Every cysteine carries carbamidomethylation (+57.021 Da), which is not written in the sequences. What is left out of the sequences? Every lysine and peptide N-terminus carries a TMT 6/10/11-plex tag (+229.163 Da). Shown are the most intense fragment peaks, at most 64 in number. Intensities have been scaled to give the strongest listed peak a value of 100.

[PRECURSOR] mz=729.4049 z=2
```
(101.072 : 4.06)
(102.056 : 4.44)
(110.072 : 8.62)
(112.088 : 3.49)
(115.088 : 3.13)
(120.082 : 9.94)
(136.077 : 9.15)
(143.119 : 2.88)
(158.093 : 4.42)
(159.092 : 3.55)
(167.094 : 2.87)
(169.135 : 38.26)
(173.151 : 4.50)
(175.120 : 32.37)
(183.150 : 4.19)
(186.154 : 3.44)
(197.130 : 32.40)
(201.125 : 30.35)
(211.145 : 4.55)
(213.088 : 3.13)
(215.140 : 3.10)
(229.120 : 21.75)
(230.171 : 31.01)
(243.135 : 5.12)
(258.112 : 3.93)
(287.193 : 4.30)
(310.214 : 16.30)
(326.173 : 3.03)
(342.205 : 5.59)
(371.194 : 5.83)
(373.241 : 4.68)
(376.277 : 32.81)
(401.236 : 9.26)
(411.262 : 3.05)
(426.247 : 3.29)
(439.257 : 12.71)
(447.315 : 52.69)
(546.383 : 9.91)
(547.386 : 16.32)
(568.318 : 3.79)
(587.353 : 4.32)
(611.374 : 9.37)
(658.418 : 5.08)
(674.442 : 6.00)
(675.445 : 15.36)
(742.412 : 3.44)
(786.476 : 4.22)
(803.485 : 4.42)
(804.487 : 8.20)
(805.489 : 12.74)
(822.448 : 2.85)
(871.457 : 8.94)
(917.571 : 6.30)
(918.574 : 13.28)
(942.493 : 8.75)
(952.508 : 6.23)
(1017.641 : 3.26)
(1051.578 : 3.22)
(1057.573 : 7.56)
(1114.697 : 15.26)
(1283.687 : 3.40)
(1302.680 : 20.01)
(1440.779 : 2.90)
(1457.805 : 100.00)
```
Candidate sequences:
* GNPLMEAILDR | highly likely, 90%
Calculated monoisotopic mass: 1456.7911 Da | Error: +2.8 ppm | Matched intensity: 33% | Bond coverage: 7 of 10 | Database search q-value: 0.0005 | Protein: UDP-N-acetylmuramate--L-alanyl-gamma-D-glutamyl-meso-2,6-diaminoheptandioate ligase (murC1, Q0K6X9) | Taxon: Cupriavidus necator | Measured neutral mass: 1456.795 Da | Stretches of unproven order: P3-L4, I8-D10
Explained peaks:
* 175.120 = y1
* 587.353 = y5
* 1057.573 = y9
* 287.193 = b1
* 401.236 = b2
* 611.374 = b4
* 742.412 = b5
* 871.457 = b6
* 942.493 = b7
* 1283.687 = b10
* 158.093 = y1-NH3
* 373.241 = a2
* 1457.805 = p
* 102.056 = Imm-E
* 112.088 = Imm-R-NH3
* 230.171 = cleaved tag

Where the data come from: Species sampled: Cupriavidus necator H16. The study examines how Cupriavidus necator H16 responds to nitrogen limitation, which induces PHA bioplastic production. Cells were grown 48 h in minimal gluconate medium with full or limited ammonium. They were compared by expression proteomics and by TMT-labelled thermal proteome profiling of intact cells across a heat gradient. Sample details: strain: H16; material: cells. Proteolysis was carried out with trypsin. Measurements were performed with Q Exactive as the instrument. Multiply charged fragments may be listed at their singly charged m/z, since the data were charge-deconvoluted.